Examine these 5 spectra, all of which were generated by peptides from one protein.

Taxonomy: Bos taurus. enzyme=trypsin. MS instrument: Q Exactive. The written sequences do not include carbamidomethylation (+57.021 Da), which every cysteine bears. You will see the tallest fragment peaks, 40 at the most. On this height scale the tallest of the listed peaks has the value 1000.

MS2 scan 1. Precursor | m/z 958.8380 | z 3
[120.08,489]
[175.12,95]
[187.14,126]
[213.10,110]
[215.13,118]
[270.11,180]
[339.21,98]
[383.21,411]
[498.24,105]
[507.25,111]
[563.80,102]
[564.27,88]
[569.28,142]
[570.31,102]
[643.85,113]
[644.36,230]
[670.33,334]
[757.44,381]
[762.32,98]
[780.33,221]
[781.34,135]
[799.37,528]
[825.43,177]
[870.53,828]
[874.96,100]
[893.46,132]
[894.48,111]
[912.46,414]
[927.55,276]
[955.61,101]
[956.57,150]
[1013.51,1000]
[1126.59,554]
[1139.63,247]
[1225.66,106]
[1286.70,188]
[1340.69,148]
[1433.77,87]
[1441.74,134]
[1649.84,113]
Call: RTLCLLLGPDFFTDVITIETADHAR
Est. probability: 99%
Marked peaks: 120.08 (F immonium); 175.12 (y1); 270.11 (int GPD); 383.21 (y3); 498.24 (y4); 507.25 (y9++); 563.80 (y10++); 569.28 (y5); 643.85 (b11++); 644.36 (b5); 670.33 (y6); 757.44 (b6); 799.37 (y7); 825.43 (b14++); 870.53 (b7); 874.96 (b15++); 912.46 (y8); 927.55 (b8); 1013.51 (y9); 1126.59 (y10); 1139.63 (b10); 1225.66 (y11); 1286.70 (b11); 1340.69 (y12); 1433.77 (b12); 1441.74 (y13); 1649.84 (b14)

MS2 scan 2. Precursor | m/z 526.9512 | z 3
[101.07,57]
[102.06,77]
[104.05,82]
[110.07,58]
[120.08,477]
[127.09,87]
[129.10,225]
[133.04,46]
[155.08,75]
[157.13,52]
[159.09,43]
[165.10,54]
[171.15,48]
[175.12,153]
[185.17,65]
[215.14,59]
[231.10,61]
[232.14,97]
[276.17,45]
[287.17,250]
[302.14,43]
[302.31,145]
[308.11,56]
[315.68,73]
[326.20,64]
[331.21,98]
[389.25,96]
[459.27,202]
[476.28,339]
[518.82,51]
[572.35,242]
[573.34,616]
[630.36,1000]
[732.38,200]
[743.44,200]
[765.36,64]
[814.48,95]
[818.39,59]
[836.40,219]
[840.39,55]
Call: FKQMTEALGPSTIR
Est. probability: 99%
Marked peaks: 101.07 (Q immonium); 102.06 (E immonium); 104.05 (M immonium); 120.08 (F immonium); 127.09 (int GP-CO); 155.08 (int GP); 175.12 (y1); 215.14 (int TI); 231.10 (int TE); 276.17 (b2); 287.17 (y5++); 302.14 (int TEA); 315.68 (y6++); 389.25 (y3); 476.28 (y4); 573.34 (y5); 630.36 (y6); 743.44 (y7); 765.36 (b6); 814.48 (y8); 818.39 (b7-H2O); 836.40 (b7)

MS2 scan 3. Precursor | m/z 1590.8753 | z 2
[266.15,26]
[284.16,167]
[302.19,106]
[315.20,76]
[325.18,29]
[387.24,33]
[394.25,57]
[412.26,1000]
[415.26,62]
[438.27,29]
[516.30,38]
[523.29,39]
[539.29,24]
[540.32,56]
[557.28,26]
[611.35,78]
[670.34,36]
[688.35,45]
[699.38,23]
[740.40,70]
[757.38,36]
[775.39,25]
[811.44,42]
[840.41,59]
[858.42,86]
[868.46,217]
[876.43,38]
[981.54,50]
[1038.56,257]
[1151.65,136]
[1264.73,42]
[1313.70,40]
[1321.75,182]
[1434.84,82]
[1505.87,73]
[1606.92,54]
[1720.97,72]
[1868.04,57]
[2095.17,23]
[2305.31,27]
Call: STLITDGSTPINLFNTALGLLGLGAEAQPPAK
Est. probability: 99%
Marked peaks: 266.15 (int PPA); 284.16 (b3-H2O); 315.20 (y3); 394.25 (y4-H2O); 412.26 (y4); 415.26 (b4); 438.27 (int PINL); 516.30 (b5); 523.29 (y5-NH3); 540.32 (y5); 611.35 (y6); 670.34 (b7-H2O); 688.35 (b7); 699.38 (int PINLFN); 740.40 (y7); 757.38 (b8-H2O); 775.39 (b8); 811.44 (y8); 858.42 (b9-H2O); 868.46 (y9); 876.43 (b9); 981.54 (y10); 1038.56 (y11); 1151.65 (y12); 1264.73 (y13); 1313.70 (b13); 1321.75 (y14); 1434.84 (y15); 1505.87 (y16); 1606.92 (y17); 1720.97 (y18); 1868.04 (y19); 2095.17 (y21); 2305.31 (y23)

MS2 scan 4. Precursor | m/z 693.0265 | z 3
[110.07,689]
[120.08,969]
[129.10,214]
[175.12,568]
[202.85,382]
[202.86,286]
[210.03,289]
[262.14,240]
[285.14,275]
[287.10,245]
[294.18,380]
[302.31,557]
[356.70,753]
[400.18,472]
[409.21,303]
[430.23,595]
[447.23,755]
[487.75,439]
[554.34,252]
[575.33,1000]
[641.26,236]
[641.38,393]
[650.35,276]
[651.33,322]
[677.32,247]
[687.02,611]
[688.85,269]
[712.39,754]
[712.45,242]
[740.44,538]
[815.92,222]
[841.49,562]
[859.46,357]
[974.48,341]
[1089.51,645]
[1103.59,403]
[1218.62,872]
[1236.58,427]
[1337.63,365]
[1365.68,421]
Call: VRGAVASVTFDDFHKNSAR
Est. probability: 99%
Marked peaks: 110.07 (H immonium); 120.08 (F immonium); 175.12 (y1); 285.14 (int FH); 356.70 (y6++); 430.23 (y7++); 447.23 (y4); 487.75 (y8++); 554.34 (b6); 575.33 (y5); 641.38 (b7); 687.02 (precursor-H2O+++); 712.39 (y6); 712.45 (a8); 740.44 (b8); 815.92 (b15++); 841.49 (b9); 859.46 (y7); 974.48 (y8); 1089.51 (y9); 1103.59 (b11); 1218.62 (b12); 1236.58 (y10); 1337.63 (y11); 1365.68 (b13)

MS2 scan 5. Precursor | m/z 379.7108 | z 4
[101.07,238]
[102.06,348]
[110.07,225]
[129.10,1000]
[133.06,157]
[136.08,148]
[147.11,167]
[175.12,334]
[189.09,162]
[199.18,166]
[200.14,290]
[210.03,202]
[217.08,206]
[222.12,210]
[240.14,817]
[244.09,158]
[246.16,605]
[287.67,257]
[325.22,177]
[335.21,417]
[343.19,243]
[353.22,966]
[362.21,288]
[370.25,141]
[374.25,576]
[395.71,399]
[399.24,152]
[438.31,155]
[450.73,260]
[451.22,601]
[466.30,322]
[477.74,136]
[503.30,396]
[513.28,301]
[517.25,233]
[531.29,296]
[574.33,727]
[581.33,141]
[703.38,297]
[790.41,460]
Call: QKILDQSEAEKAR
Est. probability: 99%
Marked peaks: 101.07 (a1); 102.06 (E immonium); 175.12 (y1); 189.09 (int SE-CO); 200.14 (int KA); 217.08 (int SE); 240.14 (b2-NH3); 244.09 (int DQ); 246.16 (y2); 287.67 (y5++); 343.19 (y6-H2O++); 353.22 (b3-NH3); 370.25 (b3); 374.25 (y3); 395.71 (y7++); 450.73 (y8-H2O++); 451.22 (y8-NH3++); 466.30 (b4-NH3); 503.30 (y4); 517.25 (y9++); 574.33 (y5); 581.33 (b5-NH3); 703.38 (y6); 790.41 (y7)

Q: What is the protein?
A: Major vault protein (MVP, Q3SYU9).

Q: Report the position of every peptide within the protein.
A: RTLCLLLGPDFFTDVITIETADHAR (512-536), VRGAVASVTFDDFHKNSAR (579-597), QKILDQSEAEKAR (691-703), FKQMTEALGPSTIR (795-808), STLITDGSTPINLFNTALGLLGLGAEAQPPAK (829-860).

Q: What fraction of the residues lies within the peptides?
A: 12% (103 of 890 residues).